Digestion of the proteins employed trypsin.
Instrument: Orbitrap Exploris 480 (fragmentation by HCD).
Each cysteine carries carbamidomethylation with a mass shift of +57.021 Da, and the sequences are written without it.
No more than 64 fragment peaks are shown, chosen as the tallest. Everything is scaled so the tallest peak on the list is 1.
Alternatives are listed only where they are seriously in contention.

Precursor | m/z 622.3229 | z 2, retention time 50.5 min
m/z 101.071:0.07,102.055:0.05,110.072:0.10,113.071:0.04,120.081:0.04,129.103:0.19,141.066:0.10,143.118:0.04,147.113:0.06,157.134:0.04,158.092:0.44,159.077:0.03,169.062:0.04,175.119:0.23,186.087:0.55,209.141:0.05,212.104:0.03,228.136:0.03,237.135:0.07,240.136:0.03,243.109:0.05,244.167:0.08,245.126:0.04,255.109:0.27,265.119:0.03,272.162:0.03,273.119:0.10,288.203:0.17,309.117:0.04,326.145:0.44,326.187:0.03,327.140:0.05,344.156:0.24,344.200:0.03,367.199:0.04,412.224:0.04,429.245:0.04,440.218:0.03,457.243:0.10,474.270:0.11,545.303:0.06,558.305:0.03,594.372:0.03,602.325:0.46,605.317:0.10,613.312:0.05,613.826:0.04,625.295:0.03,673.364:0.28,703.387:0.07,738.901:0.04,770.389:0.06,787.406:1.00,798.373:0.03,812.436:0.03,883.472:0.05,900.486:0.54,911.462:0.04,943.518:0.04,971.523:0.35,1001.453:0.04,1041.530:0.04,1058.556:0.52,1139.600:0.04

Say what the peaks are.
102.055 = Imm-E, 141.066 = internal AS-H2O, 158.092 = a2, 159.077 = internal AS, 169.062 = b2-NH3, 175.119 = y1, 186.087 = b2, 228.136 = internal IN, 243.109 = internal NAG, 245.126 = a3, 255.109 = b3-H2O, 272.162 = internal SAI, 273.119 = b3, 288.203 = y2, 326.145 = b4-H2O, 344.156 = b4, 429.245 = a5, 440.218 = b5-NH3, 457.243 = b5, 474.270 = y4, 545.303 = y5, 602.325 = y6, 613.312 = precursor-H2O++, 625.295 = b7-NH3, 673.364 = y7, 770.389 = b9, 787.406 = y8, 883.472 = y9-NH3, 900.486 = y9, 971.523 = y10, 1041.530 = y11-NH3, 1058.556 = y11

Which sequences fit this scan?
NASAINAGAGEIR
Confidence: secure, 99%